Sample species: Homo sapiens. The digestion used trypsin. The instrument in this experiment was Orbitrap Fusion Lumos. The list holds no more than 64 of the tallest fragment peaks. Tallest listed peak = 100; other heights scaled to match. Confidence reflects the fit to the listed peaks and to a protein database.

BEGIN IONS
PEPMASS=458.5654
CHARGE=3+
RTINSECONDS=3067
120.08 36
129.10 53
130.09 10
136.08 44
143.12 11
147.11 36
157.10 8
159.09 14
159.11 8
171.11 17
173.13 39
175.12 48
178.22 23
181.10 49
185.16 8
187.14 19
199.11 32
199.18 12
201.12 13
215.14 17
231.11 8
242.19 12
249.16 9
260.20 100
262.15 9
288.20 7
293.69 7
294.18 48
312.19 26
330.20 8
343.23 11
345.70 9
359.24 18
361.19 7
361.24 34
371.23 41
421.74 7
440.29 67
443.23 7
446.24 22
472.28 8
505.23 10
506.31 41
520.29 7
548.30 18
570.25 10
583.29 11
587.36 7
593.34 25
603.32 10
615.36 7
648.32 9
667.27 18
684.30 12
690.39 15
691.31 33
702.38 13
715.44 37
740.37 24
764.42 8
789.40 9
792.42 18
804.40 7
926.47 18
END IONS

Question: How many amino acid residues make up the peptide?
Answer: 11 amino acid residues.

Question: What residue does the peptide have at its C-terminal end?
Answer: Residue: arginine (R).

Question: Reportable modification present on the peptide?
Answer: Modifications to report: none.

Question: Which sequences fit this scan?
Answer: {"KYDYNPSFAIR": "firm, 99%"}

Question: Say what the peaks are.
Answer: 175.12 [y1], 288.20 [y2], 359.24 [y3], 506.31 [y4], 593.34 [y5], 690.39 [y6], 345.70 [y6^2], 570.25 [b4], 684.30 [b5], 667.27 [b5-NH3], 120.08 [imm. F], 136.08 [imm. Y]